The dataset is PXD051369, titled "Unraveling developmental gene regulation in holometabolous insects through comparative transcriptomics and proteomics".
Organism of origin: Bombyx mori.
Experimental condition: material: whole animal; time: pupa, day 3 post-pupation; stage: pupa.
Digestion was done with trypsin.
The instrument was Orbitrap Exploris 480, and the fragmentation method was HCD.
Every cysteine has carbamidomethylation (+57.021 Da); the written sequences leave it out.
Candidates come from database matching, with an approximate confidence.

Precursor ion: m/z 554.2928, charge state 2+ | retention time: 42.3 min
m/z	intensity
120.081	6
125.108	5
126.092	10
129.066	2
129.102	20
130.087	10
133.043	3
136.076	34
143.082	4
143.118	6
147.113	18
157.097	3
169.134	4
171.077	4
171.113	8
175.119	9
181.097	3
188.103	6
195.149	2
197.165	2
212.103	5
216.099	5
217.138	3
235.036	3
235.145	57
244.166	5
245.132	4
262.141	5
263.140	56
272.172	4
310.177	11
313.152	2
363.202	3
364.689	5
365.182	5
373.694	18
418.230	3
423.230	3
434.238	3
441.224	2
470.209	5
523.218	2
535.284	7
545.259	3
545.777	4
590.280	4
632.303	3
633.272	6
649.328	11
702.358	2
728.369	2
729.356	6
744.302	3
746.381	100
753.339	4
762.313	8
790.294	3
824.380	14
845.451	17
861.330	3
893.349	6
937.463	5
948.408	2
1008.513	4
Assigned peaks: 136.076 immonium Y, 175.119 y(1), 188.103 internal-NT-CO, 212.103 internal-PN, 216.099 internal-NT, 235.145 a(2), 245.132 b(2)-H2O, 263.140 b(2), 313.152 internal-PNT, 363.202 y(3), 364.689 y(7)-H2O^2, 365.182 y(7)-NH3^2, 373.694 y(7)^2, 423.230 y(8)^2, 434.238 y(4), 535.284 y(5), 545.777 precursor-NH3^2, 632.303 y(6)-NH3, 649.328 y(6), 728.369 b(7)-NH3, 729.356 y(7)-NH3, 746.381 y(7), 845.451 y(8), 1008.513 y(9)
Best match: VYVPNTATSR
ID confidence: 99%
Mods: none; Calculated mass: 1106.5720 Da; Cleavages seen: 8 of 9; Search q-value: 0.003; Precursor neutral mass: 1106.571 Da; Peptide ends: one end was not made by the enzyme